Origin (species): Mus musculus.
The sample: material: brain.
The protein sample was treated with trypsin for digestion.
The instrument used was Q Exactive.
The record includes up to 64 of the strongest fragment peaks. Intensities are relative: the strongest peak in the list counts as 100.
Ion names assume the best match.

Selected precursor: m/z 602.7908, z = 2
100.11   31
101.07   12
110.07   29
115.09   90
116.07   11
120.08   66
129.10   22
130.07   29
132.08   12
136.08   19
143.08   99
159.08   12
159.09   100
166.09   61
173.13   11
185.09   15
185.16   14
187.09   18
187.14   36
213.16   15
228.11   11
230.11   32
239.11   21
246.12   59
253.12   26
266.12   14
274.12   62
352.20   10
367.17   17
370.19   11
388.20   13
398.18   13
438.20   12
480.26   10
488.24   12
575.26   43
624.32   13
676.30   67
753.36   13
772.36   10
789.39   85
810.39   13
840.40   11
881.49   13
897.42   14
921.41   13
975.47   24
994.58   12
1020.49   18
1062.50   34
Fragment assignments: {"101.07": "Imm-Q", "110.07": "Imm-H", "115.09": "a2", "120.08": "Imm-F", "143.08": "b2", "159.08": "int. AS", "159.09": "Imm-W", "166.09": "y1", "230.11": "b3", "239.11": "int. TH", "246.12": "int. SW-CO", "253.12": "y2", "266.12": "int. HQ", "274.12": "int. SW", "352.20": "int. LTH", "367.17": "int. THQ", "398.18": "b4-H2O", "438.20": "y4", "480.26": "int. LTHQ", "488.24": "y8^2+", "575.26": "y5", "676.30": "y6", "772.36": "y7-NH3", "789.39": "y7", "975.47": "y8", "1062.50": "y9"}
Sequences that fit: {"AASWLTHQGSF": 0.99}
Mods: none | Chemical formula: C55H77N15O16 | Mass error: -0.2 ppm | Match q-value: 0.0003 | Source protein: Complement C4-B (C4b, P01029) | Position in protein: 1281-1291 | Neutral mass: 1203.567 Da